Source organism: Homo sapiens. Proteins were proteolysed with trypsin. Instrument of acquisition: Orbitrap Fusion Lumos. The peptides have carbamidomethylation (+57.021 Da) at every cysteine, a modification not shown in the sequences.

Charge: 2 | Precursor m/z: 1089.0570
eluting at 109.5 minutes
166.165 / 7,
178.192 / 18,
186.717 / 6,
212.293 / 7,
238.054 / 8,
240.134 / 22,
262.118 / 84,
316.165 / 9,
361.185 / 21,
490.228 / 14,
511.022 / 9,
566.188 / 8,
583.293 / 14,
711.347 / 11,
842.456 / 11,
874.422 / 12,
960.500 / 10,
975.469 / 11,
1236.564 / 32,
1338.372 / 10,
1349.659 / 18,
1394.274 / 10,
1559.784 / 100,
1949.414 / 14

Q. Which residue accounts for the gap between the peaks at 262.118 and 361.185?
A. A difference of 99.067 is observed; it matches valine (V), residue mass 99.068.

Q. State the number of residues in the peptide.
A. 17 residues.

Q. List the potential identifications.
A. FNVEKPLIFNTYQCYLK (0.99)

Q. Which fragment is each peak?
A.
y(4): 583.293
y(5): 711.347
y(6): 874.422
y(7): 975.469
y(9): 1236.564
y(10): 1349.659
y(12): 1559.784
b(2): 262.118
b(3): 361.185
b(4): 490.228

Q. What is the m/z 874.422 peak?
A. m/z 874.422: y(6), the last 6 residues (YQCYLK), charge 1+.

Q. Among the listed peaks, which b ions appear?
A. b2, b3 and b4.

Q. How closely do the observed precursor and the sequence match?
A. The deviation from the calculated m/z of 1089.0586 is -1.5 ppm.